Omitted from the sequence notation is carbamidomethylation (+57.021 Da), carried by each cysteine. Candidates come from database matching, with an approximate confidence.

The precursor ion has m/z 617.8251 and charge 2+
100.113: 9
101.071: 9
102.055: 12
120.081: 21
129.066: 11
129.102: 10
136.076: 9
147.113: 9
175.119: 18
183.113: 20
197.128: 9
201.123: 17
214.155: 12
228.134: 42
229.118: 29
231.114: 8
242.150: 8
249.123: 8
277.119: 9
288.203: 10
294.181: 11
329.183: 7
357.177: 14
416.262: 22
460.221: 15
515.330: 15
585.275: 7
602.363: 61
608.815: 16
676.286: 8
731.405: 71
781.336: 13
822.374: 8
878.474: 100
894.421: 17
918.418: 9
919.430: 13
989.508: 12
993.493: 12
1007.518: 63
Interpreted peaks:
mz,ion
101.071,a2
102.055,imm. E
120.081,imm. F
129.066,b2
175.119,y1
201.123,int(VE-CO)
214.155,int(QL-CO)
228.134,b3
229.118,int(VE)
242.150,int(QL)
249.123,int(EF-CO)
277.119,int(EF)
288.203,y2
329.183,a4
357.177,b4
416.262,y3
515.330,y4
602.363,y5
608.815,parent-H2O 2+
731.405,y6
878.474,y7
989.508,y8-H2O
1007.518,y8
Proposed peptide: GAVEFESVQLR, 99%
PTMs: none | Elemental formula: C54H87N15O18 | Theoretical neutral mass: 1233.6354 Da | Error: +0.2 ppm | Matched intensity: 76% | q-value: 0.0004 | Source protein: Cupredoxin-like domain protein (C7S16_5184, A0AAW9D0R4) | Protein positions: 59-69 | Measured neutral mass: 1233.636 Da | Residues whose order the peaks leave open: G1-A2

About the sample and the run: Organisms in this study: Homo sapiens and Burkholderia thailandensis. Sample conditions: extract: total lysate (input); fraction: gel band 10. Protein cleavage by trypsin. Source instrument: Q Exactive.